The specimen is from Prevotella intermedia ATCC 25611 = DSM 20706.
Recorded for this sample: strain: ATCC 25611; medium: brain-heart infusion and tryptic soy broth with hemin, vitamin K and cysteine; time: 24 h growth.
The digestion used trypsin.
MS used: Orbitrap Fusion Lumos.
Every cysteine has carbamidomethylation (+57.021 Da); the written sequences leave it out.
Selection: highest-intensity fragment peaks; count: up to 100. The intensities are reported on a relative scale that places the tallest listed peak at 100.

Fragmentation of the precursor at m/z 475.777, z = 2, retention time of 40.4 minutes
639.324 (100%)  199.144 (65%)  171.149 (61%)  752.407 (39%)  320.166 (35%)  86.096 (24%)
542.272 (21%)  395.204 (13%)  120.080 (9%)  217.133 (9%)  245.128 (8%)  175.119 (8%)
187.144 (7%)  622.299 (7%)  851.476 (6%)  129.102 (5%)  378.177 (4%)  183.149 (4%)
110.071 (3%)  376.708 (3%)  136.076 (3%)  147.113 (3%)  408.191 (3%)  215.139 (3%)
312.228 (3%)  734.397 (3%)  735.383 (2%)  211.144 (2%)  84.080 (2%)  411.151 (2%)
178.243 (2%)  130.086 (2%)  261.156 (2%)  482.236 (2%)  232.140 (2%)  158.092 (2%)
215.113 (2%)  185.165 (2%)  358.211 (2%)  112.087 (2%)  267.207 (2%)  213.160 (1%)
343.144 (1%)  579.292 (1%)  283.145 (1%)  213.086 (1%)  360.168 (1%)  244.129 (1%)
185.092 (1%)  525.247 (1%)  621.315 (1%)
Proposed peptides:
* VVLPFYGR [99%]
Calculated mass: 949.5385 Da
Ion assignments: 175.119 y1; 232.140 y2; 395.204 y3; 542.272 y4; 639.324 y5; 320.166 y5^2; 752.407 y6; 376.708 y6^2; 851.476 y7; 199.144 b2; 312.228 b3; 158.092 y1-NH3; 215.113 y2-NH3; 378.177 y3-NH3; 525.247 y4-NH3; 622.299 y5-NH3; 735.383 y6-NH3; 171.149 a2; 183.149 int LP-CO; 185.165 int VL-CO; 211.144 int LP; 213.160 int VL; 217.133 int PF-CO; 245.128 int PF; 358.211 int LPF; 408.191 int PFY; 86.096 Imm-L/I; 112.087 Imm-R-NH3; 120.080 Imm-F; 136.076 Imm-Y